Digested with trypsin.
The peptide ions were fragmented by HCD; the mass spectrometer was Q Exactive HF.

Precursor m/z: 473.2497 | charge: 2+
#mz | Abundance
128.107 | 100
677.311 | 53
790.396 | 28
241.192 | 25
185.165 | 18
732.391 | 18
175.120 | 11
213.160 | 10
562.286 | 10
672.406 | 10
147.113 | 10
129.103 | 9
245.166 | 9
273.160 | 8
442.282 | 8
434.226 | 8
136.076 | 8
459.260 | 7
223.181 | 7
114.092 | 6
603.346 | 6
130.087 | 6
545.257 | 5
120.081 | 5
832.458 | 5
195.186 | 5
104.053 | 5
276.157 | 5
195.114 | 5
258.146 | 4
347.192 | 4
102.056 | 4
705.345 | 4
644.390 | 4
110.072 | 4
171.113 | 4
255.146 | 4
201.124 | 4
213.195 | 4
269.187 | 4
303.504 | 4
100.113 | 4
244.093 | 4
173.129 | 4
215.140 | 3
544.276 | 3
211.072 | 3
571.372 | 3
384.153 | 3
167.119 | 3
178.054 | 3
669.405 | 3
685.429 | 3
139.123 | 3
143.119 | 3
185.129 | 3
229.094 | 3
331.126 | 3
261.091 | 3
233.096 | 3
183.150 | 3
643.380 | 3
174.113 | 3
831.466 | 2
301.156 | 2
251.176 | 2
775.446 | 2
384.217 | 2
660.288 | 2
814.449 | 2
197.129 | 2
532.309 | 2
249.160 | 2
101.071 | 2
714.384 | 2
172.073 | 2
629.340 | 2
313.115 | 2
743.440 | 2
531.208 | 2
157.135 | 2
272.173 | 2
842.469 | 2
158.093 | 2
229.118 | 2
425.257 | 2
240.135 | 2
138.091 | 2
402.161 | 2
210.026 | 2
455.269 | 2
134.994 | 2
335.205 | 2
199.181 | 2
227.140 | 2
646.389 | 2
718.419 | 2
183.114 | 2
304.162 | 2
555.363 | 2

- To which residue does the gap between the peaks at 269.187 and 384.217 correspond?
  The step is 115.030; aspartate (D) has residue mass 115.027 and matches it.

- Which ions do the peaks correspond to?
  147.113 -> y1 +K | 276.157 -> y2 +E | 347.192 -> y3 +A | 434.226 -> y4 +S | 562.286 -> y5 +Q | 677.311 -> y6 +D | 790.396 -> y7 +L | 269.187 -> b2 +(+42.01)-IL | 384.217 -> b3 +D | 129.103 -> y1-H2O | 130.087 -> y1-NH3 | 258.146 -> y2-H2O | 544.276 -> y5-H2O | 545.257 -> y5-NH3 | 660.288 -> y6-NH3 | 251.176 -> b2-H2O | 128.107 -> a1 | 241.192 -> a2 | 201.124 -> internal LD-CO | 229.118 -> internal LD | 244.093 -> internal DQ | 313.115 -> internal DQS-H2O | 331.126 -> internal DQS | 402.161 -> internal DQSA | 101.071 -> Imm-Q | 102.056 -> Imm-E

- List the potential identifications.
  1. (+42.01)-ILDQSAEK [fairly confident, 85%]

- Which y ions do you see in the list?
  y1, y2, y3, y4, y5, y6 and y7.